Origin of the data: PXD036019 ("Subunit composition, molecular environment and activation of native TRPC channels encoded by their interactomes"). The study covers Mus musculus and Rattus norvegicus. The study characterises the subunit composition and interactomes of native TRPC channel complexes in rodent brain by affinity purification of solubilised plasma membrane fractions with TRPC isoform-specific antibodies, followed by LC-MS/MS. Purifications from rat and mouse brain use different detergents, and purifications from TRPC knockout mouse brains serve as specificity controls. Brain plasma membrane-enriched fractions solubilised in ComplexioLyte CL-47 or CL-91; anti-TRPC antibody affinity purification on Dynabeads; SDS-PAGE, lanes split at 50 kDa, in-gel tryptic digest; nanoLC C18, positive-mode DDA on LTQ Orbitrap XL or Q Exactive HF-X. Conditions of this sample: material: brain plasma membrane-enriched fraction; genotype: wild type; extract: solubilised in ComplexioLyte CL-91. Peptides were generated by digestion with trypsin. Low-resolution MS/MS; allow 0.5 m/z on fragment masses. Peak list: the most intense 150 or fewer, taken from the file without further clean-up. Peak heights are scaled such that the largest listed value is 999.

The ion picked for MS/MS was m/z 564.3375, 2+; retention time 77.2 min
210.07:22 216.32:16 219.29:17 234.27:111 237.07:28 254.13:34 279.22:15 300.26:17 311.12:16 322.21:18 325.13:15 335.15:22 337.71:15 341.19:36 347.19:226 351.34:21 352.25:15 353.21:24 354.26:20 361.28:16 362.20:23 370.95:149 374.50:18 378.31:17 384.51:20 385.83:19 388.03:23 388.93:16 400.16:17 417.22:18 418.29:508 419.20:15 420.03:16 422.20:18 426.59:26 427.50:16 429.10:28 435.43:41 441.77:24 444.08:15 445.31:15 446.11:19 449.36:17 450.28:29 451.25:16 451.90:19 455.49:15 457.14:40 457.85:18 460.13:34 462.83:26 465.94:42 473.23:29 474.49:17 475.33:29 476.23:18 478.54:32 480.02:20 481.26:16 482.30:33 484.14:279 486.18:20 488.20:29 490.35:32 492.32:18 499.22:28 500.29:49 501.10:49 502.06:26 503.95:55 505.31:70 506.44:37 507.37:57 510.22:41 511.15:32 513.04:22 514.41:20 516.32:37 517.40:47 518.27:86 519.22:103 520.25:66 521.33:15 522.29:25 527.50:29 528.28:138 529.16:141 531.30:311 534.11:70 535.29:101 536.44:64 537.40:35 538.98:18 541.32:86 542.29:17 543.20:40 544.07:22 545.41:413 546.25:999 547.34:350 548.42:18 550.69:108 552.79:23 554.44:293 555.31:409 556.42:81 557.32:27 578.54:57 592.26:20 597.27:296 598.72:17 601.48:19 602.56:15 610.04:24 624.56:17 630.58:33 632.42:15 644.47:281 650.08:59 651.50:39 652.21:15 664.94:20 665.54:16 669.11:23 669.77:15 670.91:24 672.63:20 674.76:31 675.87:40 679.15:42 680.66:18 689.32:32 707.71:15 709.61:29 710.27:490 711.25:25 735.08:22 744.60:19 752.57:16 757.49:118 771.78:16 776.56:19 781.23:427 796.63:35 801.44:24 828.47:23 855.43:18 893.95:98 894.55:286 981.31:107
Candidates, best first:
- [Formyl]-VGDALLLAISK: 90%
PTMs: formylation on the N-terminus; Theoretical neutral mass: 1126.6598 Da; Precursor error: +0.6 ppm; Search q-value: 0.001; Residues the ladder does not order: V1-D3
Assignments: 418.29 y4 | 710.27 b7 | 781.23 b8 | 555.31 parent-H2O 2+ | 531.30 y5 | 597.27 b6 | 894.55 b9 | 644.47 y6 | 484.14 b5 | 347.19 y3 | 370.95 b4 | 757.49 y7 | 234.27 y2 | 981.31 b10 | 711.25 b7 isotope | 828.47 y8 | 419.20 y4 isotope